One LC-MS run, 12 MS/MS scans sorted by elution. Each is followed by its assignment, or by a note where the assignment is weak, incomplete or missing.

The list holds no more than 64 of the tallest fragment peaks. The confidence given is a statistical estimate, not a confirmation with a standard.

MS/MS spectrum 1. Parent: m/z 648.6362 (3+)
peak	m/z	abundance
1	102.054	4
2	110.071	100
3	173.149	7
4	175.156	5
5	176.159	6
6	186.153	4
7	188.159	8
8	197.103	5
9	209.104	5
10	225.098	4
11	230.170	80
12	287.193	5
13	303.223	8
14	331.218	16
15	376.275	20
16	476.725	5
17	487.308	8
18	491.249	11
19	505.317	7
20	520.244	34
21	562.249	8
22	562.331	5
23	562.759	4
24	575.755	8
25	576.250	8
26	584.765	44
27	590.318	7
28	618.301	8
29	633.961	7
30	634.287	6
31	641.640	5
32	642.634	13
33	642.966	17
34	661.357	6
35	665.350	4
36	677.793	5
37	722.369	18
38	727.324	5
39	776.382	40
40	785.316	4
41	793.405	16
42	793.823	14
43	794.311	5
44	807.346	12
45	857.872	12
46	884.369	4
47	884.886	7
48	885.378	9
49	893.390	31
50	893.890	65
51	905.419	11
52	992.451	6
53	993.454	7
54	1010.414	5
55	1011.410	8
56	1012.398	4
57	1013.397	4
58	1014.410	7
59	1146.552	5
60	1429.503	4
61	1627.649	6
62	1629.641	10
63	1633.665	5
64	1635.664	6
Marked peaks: nothing assigned
Call: unknown

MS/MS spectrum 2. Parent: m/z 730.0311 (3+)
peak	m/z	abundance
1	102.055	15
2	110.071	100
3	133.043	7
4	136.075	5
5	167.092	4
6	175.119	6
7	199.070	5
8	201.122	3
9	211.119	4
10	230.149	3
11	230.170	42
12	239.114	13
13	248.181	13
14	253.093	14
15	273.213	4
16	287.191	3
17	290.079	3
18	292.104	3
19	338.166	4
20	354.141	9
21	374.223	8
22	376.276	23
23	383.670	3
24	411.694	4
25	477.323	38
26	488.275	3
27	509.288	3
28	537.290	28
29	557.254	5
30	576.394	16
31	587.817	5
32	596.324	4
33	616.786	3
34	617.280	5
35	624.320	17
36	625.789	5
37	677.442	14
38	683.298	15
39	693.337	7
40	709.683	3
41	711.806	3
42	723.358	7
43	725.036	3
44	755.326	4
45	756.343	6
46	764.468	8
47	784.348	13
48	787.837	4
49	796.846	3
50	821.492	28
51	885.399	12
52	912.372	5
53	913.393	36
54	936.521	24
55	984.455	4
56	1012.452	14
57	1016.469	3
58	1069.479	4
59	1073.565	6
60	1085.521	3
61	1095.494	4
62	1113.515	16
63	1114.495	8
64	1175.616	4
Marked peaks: nothing assigned
Call: unassigned

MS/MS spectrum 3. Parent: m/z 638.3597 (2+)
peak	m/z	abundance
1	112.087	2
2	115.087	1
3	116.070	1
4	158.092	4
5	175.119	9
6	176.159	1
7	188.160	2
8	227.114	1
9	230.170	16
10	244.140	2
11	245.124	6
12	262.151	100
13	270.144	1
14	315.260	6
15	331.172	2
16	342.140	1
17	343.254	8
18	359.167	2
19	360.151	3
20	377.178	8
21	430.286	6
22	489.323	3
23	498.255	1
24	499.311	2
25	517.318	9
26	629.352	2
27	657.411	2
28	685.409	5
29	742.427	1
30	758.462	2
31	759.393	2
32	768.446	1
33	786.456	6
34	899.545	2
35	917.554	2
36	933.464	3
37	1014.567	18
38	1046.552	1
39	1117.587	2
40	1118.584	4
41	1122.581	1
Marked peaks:
175.119	y1
262.151	y2
377.178	y3
759.393	y7
933.464	y9
343.254	b1
430.286	b2
517.318	b3
685.409	b5
786.456	b6
899.545	b7
1014.567	b8
158.092	y1-NH3
244.140	y2-H2O
245.124	y2-NH3
359.167	y3-H2O
360.151	y3-NH3
499.311	b3-H2O
768.446	b6-H2O
315.260	a1
489.323	a3
657.411	a5
758.462	a6
629.352	parent-H2O^2+
270.144	int. PAT
498.255	int. PATLN[Deamidated]
112.087	Imm-R-NH3
230.170	whole tag
Call: [TMT6plex]-LSSPATLN[Deamidated]SR (99%)
Modified residues: a TMT 6/10/11-plex tag on the N-terminus and deamidation on N8; Elemental formula: C51[13C]4H95N14[15N]O19; From protein: Trypsin (P00761); Order taken from the database: P4-A5

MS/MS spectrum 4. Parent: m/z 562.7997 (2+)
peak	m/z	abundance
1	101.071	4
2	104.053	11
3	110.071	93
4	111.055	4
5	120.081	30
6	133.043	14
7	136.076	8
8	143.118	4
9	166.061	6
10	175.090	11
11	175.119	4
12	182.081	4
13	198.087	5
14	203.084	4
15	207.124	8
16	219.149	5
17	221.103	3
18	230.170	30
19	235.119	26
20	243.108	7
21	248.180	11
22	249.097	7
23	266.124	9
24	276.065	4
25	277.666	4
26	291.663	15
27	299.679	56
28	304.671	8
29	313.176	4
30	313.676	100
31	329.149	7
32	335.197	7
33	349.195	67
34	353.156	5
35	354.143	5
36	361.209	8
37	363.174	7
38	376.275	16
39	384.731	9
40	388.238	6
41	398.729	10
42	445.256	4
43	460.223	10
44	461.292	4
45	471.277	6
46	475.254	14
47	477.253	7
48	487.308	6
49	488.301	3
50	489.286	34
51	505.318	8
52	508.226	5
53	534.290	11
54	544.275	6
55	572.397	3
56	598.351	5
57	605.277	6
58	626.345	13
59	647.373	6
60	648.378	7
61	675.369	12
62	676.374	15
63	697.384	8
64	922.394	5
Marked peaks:
182.081	y1
329.149	y2
388.238	b2
489.286	b3
626.345	b4
313.676	b4^2+
697.384	b5
349.195	b5^2+
398.729	b6^2+
471.277	b3-H2O
304.671	b4-H2O^2+
461.292	a3
598.351	a4
110.071	Imm-H
120.081	Imm-F
136.076	Imm-Y
230.170	whole tag
Call: [TMT6plex]-GTTHAVFY (95%)
Modified residues: a TMT 6/10/11-plex tag on the N-terminus; Elemental formula: C50[13C]4H78N11[15N]O14; Cleavage: one end was not made by the enzyme; Order taken from the database: G1-T2

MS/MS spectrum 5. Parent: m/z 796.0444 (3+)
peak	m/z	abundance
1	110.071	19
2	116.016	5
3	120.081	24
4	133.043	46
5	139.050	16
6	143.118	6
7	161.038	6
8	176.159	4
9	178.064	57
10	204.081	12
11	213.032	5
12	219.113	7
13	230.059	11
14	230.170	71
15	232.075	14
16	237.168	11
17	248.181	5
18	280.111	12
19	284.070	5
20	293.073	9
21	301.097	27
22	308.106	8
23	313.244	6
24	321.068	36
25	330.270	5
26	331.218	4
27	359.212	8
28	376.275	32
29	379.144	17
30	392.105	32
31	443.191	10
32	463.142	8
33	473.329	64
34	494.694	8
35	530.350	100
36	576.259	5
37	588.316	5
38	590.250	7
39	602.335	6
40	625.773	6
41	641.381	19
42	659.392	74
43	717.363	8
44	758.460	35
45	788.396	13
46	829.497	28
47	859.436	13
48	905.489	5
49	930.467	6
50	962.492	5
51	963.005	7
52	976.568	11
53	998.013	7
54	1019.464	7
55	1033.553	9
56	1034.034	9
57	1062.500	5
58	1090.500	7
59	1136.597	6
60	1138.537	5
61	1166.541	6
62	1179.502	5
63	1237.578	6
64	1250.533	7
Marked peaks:
376.275	y1
473.329	y2
237.168	y2^2+
530.350	y3
659.392	y4
758.460	y5
829.497	y6
976.568	y7
1136.597	y8
962.492	y13^2+
998.013	y14^2+
321.068	b2
392.105	b3
463.142	b4
1179.502	b8
590.250	b8^2+
1250.533	b9
625.773	b9^2+
641.381	y4-H2O
133.043	a1
293.073	a2
204.081	int. C[Carbamidomethyl]A-CO
219.113	int. FA
232.075	int. C[Carbamidomethyl]A
280.111	int. C[Carbamidomethyl]F-CO
308.106	int. C[Carbamidomethyl]F
379.144	int. AC[Carbamidomethyl]F
588.316	int. DDK[TMT6plex]
602.335	int. DK[TMT6plex]E
717.363	int. DDK[TMT6plex]E
120.081	Imm-F
230.170	whole tag
Call: C[Carbamidomethyl]C[Carbamidomethyl]AADDK[TMT6plex]EAC[Carbamidomethyl]FAVEGPK[TMT6plex] (99%)
Modified residues: carbamidomethylation on C1, carbamidomethylation on C2, a TMT 6/10/11-plex tag on K7, carbamidomethylation on C10 and a TMT 6/10/11-plex tag on K17; Elemental formula: C94[13C]8H162N24[15N]2O33S3; From protein: Albumin (ALB, P02769); Order taken from the database: D5-E8

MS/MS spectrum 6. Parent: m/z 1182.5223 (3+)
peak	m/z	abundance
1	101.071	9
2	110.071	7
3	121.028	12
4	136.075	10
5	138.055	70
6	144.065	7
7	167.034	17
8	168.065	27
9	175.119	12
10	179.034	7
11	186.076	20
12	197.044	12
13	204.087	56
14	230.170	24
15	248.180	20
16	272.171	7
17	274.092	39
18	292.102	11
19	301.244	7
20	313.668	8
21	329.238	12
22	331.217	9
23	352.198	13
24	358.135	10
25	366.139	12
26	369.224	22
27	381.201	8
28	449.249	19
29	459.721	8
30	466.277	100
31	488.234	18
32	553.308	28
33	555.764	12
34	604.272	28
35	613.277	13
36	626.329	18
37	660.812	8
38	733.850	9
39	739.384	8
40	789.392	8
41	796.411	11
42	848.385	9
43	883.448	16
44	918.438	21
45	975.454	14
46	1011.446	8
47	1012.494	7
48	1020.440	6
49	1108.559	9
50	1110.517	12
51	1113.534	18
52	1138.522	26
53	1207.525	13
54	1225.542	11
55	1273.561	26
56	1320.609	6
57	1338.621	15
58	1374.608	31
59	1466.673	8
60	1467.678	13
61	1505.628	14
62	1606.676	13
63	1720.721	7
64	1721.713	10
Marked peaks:
175.119	y1
272.171	y2
369.224	y3
466.277	y4
553.308	y5
739.384	y6
796.411	y7
883.448	y8
1012.494	y9
1113.534	y10
1273.561	y11
1374.608	y12
1721.713	y15
329.238	b1
626.329	b3
313.668	b3^2+
789.392	b4
918.438	b5
459.721	b5^2+
975.454	b6
488.234	b6^2+
1138.522	b7
1225.542	b8
613.277	b8^2+
1338.621	b9
1466.673	b10
733.850	b10^2+
848.385	b12^2+
1020.440	b15^2+
352.198	y3-NH3
449.249	y4-NH3
1207.525	b8-H2O
604.272	b8-H2O^2+
1320.609	b9-H2O
660.812	b9-H2O^2+
1011.446	b15-H2O^2+
301.244	a1
1110.517	a7
358.135	int. QND
101.071	Imm-Q
110.071	Imm-H
136.075	Imm-Y
230.170	whole tag
1467.678	b10 13C
Call: [TMT6plex]-VHC[Carbamidomethyl]YEGYSLQNDQN[Deamidated]TMTC[Carbamidomethyl]TESGWSPPPR as its M+1 isotope (65%) / [TMT6plex]-VHC[Carbamidomethyl]YEGYSLQNDQNTMTC[Carbamidomethyl]TESGWSPPPR as its M+2 isotope (15%) / [TMT6plex]-VHC[Carbamidomethyl]YEGYSLQNDQ[Deamidated]NTMTC[Carbamidomethyl]TESGWSPPPR as its M+1 isotope (10%)
The 1 Da shift has two readings: isotope or deamidation.
From protein: Complement factor H (CFH, A0AAA9TIA3)

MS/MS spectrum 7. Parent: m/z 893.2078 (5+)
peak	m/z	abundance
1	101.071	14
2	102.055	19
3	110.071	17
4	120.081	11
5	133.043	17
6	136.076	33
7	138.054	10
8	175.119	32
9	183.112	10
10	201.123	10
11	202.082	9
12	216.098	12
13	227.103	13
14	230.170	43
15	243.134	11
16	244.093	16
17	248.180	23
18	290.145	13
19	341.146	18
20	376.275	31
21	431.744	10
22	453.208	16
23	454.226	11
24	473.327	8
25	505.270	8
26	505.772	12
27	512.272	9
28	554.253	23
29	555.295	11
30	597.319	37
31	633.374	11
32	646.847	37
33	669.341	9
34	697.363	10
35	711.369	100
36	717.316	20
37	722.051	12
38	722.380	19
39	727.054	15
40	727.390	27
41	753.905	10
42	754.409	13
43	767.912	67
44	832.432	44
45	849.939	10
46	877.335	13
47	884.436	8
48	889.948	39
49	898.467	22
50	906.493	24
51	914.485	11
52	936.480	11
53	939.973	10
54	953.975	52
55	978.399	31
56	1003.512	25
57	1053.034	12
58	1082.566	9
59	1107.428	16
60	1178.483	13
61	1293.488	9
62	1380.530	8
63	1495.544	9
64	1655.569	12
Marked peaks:
175.119	y1
290.145	y2
453.208	y3
554.253	y4
717.316	y5
877.335	y6
978.399	y7
1107.428	y8
1178.483	y9
1293.488	y10
1380.530	y11
1495.544	y12
1655.569	y13
431.744	b3^2+
597.319	b6^2+
646.847	b7^2+
711.369	b8^2+
767.912	b9^2+
832.432	b10^2+
889.948	b11^2+
953.975	b12^2+
1003.512	b13^2+
1053.034	b14^2+
183.112	int. VT-H2O
201.123	int. VT
202.082	int. SN
216.098	int. SQ
243.134	int. EL
244.093	int. DQ
101.071	Imm-Q
102.055	Imm-E
133.043	Imm-C(cam)
136.076	Imm-Y
230.170	whole tag
Call: [TMT6plex]-K[TMT6plex]C[Carbamidomethyl]DTTEVELEDQVVTASQSNIC[Carbamidomethyl]DSDAETC[Carbamidomethyl]YTYDR as its M+1 isotope (90%) / [TMT6plex]-K[TMT6plex]C[Carbamidomethyl]DTTEVELEDQVVTASQSN[Deamidated]IC[Carbamidomethyl]DSDAETC[Carbamidomethyl]YTYDR (5%)
The 1 Da shift has two readings: isotope or deamidation.
Modified residues: a TMT 6/10/11-plex tag on the N-terminus, a TMT 6/10/11-plex tag on K1, carbamidomethylation on C2, carbamidomethylation on C22 and carbamidomethylation on C29; Elemental formula: C177[13C]8H292N46[15N]2O73S3; From protein: Joining chain of multimeric IgA and IgM (JCHAIN, A0AAA9SFD8); Order taken from the database: K1-D3, T4-E6, T15-I21

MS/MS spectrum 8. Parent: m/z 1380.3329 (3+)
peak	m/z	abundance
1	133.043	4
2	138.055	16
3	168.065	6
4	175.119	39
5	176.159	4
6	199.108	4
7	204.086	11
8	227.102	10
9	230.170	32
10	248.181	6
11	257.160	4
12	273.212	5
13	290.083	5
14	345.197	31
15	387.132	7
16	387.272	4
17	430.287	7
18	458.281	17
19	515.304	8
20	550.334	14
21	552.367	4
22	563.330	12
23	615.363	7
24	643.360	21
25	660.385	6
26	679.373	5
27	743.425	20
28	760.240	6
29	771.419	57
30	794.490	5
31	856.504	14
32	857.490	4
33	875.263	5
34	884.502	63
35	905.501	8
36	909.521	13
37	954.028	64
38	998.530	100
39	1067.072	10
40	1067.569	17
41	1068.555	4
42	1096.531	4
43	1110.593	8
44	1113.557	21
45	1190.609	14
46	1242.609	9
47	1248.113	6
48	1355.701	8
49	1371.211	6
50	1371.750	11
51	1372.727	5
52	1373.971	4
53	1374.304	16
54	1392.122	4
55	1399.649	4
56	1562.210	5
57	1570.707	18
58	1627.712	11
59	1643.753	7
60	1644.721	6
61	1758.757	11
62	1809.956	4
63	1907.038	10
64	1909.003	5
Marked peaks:
175.119	y1
387.272	y3
550.334	y4
679.373	y5
998.530	y8
1113.557	y9
1242.609	y10
1355.701	y11
905.501	y13^2+
1907.038	y14
954.028	y14^2+
1067.072	y16^2+
1190.609	y18^2+
1248.113	y19^2+
1627.712	y25^2+
345.197	b1
458.281	b2
515.304	b3
643.360	b4
771.419	b5
884.502	b6
1110.593	b8
1399.649	b10
1643.753	b12
1758.757	b13
1392.122	b20^2+
1570.707	b23^2+
257.160	y2-NH3
1096.531	y9-NH3
1562.210	b23-NH3^2+
430.287	a2
615.363	a4
743.425	a5
856.504	a6
1373.971	parent-H2O^3+
1374.304	parent-NH3^3+
199.108	int. PE-CO
227.102	int. PE
387.132	int. PEC[Carbamidomethyl]
552.367	int. PPK[TMT6plex]
760.240	int. PEC[Carbamidomethyl]EED
909.521	int. PPK[TMT6plex]IEN[Deamidated]
133.043	Imm-C(cam)
230.170	whole tag
1067.569	y16^2+ 13C
Call: [TMT6plex]-DIGQQLPEC[Carbamidomethyl]EEDDSC[Carbamidomethyl]PEPPK[TMT6plex]IEN[Deamidated]GYVEYLVR as its M+1 isotope (90%)
Modified residues: a TMT 6/10/11-plex tag on the N-terminus, carbamidomethylation on C9, carbamidomethylation on C15, a TMT 6/10/11-plex tag on K20 and deamidation on N23; Elemental formula: C173[13C]8H279N41[15N]2O63S2; From protein: Haptoglobin (HP, Q2TBU0); Order taken from the database: P7-E8, C9-E10, E11-D12, S14-C15, P16-E17, P19-K20, G24-V26, L29-V30

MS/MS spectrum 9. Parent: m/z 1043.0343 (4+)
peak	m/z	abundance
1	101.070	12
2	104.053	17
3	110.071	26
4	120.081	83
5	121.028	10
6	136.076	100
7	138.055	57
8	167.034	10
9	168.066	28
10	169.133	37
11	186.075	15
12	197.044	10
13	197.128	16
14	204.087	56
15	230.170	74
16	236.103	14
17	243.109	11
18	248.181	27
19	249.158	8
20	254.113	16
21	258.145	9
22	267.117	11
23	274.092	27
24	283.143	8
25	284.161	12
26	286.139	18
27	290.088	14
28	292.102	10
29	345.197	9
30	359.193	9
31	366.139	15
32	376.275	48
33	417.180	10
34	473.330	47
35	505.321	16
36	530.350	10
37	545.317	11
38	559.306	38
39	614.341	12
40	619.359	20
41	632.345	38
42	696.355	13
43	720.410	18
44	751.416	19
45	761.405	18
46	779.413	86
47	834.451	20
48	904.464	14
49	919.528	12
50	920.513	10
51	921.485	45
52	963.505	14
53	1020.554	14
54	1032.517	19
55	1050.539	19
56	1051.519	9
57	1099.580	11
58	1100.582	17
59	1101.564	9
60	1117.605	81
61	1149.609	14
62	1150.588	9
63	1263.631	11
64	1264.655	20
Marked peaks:
376.275	y1
473.330	y2
530.350	y3
1050.539	b7
1051.519	b14^2+
104.053	Imm-M
120.081	Imm-F
230.170	whole tag
Call: [TMT6plex]-TVMENFVAFVGK[TMT6plex]C[Carbamidomethyl]C[Carbamidomethyl]AADDK[TMT6plex]EAC[Carbamidomethyl]FAVEGPK[TMT6plex] as its M+2 isotope (30%) / [TMT6plex]-TVMEN[Deamidated]FVAFVGK[TMT6plex]C[Carbamidomethyl]C[Carbamidomethyl]AADDK[TMT6plex]EAC[Carbamidomethyl]FAVEGPK[TMT6plex] as its M+1 isotope (5%)
The 1 Da shift has two readings: isotope or deamidation.

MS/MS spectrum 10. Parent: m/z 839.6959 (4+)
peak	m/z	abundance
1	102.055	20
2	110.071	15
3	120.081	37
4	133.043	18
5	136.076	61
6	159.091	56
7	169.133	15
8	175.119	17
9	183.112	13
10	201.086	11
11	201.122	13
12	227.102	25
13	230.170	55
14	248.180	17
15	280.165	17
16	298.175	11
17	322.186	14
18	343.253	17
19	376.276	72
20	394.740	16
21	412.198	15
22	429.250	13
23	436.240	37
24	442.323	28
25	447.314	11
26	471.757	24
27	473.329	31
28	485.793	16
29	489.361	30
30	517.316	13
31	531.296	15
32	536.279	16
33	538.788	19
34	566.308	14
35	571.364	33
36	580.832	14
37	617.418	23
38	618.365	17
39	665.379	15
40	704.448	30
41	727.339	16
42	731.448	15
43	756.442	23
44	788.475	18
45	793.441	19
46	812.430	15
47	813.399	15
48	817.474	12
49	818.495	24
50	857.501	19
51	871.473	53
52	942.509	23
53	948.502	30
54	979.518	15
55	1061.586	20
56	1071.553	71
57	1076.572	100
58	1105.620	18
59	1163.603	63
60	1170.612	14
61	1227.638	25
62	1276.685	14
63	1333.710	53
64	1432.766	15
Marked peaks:
376.276	y1
489.361	y2
617.418	y4
704.448	y5
818.495	y6
1105.620	y8
517.316	b3
618.365	b4
731.448	b5
788.475	b6
948.502	b7
1061.586	b8
280.165	int. PVT-H2O
298.175	int. PVT
102.055	Imm-E
133.043	Imm-C(cam)
136.076	Imm-Y
159.091	Imm-W
230.170	whole tag
Call: [TMT6plex]-STVTLGC[Carbamidomethyl]LVSSYMPEPVTVTWNSGALK[TMT6plex] (90%)
Modified residues: a TMT 6/10/11-plex tag on the N-terminus, carbamidomethylation on C7 and a TMT 6/10/11-plex tag on K27; Elemental formula: C144[13C]8H245N33[15N]2O45S2; Cleavage: one end was not made by the enzyme; Order taken from the database: S1-V3, V9-V19, T20-W21, G24-A25

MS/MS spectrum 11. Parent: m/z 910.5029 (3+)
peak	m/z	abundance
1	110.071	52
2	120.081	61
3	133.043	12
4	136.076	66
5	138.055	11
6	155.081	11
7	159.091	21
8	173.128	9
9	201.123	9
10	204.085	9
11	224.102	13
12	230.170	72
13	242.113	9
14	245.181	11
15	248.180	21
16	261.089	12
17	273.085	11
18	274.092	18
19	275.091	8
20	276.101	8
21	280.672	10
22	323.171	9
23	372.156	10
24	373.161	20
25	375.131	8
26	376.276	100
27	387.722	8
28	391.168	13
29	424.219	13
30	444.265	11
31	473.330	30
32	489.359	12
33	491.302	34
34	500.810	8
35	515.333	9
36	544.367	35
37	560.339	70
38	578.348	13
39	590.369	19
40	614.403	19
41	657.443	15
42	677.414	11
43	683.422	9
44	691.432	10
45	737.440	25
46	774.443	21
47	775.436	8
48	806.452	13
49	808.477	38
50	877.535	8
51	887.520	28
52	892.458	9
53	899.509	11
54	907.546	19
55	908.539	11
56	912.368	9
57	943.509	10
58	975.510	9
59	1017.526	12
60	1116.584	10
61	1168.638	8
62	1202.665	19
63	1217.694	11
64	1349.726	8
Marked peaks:
376.276	y1
578.348	y2
677.414	y3
877.535	y5
1217.694	y9
515.333	b3
614.403	b4
774.443	b5
887.520	b6
1202.665	b9
1349.726	b10
560.339	y2-H2O
224.102	int. PGS-H2O
242.113	int. PGS
120.081	Imm-F
133.043	Imm-C(cam)
136.076	Imm-Y
159.091	Imm-W
230.170	whole tag
Call: [TMT6plex]-ATLVC[Carbamidomethyl]LISDFYPGSVTVVW[Oxidation]K[TMT6plex] (90%)
Modified residues: a TMT 6/10/11-plex tag on the N-terminus, carbamidomethylation on C5, oxidation on W19 and a TMT 6/10/11-plex tag on K20; Elemental formula: C122[13C]8H203N25[15N]2O34S; Order taken from the database: A1-L3, I7-D9, P12-V15, T16-V17

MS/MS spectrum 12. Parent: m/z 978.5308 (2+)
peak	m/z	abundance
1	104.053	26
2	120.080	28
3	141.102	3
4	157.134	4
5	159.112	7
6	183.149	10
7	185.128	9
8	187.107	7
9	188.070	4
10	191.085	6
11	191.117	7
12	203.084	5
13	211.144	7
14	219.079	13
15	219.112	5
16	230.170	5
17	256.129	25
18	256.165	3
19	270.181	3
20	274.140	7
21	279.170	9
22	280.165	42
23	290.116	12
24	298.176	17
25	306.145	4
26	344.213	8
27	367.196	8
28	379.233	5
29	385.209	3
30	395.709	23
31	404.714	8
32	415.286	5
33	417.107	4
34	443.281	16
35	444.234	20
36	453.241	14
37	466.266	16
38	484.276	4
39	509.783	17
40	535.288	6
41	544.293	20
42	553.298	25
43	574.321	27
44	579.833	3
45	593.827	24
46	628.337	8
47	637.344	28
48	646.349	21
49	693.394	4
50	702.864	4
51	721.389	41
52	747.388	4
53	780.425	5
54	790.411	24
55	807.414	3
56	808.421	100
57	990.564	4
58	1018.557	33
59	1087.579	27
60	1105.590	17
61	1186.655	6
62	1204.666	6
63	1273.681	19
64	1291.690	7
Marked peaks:
279.170	y2
344.213	b1
443.281	b2
574.321	b3
721.389	b4
808.421	b5
1018.557	b7
1105.590	b8
1204.666	b9
1291.690	b10
790.411	b5-H2O
1087.579	b8-H2O
1186.655	b9-H2O
1273.681	b10-H2O
415.286	a2
693.394	a4
780.425	a5
990.564	a7
157.134	int. AL-CO
159.112	int. SV-CO
183.149	int. PL-CO
185.128	int. AL
187.107	int. SV
191.085	int. SM-CO
191.117	int. AF-CO
203.084	int. MA
211.144	int. PL
219.079	int. SM
219.112	int. AF
256.129	int. SVS-H2O
256.165	int. ALA
274.140	int. SVS
280.165	int. SPL-H2O
290.116	int. SMA
298.176	int. SPL
385.209	int. SPLS
484.276	int. PLSVS
104.053	Imm-M
120.080	Imm-F
230.170	whole tag
Call: [TMT6plex]-NVMFSPLSVSMALAFL (99%)
Modified residues: a TMT 6/10/11-plex tag on the N-terminus; Elemental formula: C88[13C]4H147N18[15N]O23S2; Cleavage: one end was not made by the enzyme; Order taken from the database: P6-L7, M11-A14, F15-L16

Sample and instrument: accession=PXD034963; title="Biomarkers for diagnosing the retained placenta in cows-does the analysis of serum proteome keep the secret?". The biological source of the sample is Bos taurus. The study asked whether the serum proteome of dairy cows reveals biomarkers of retained placenta. Serum collected 12-24 h after calving from 9 cows with retained placenta and 6 with physiologic puerperium was compared by TMT-labelled LC-MS/MS, with each run holding five samples plus a pooled internal standard. The sample: material: serum; time: 12-24 h after calving; mixed groups: retained placenta and physiologic puerperium samples plus pooled internal standard. The sample was digested using trypsin. Tandem mass spectra were obtained on Q Exactive.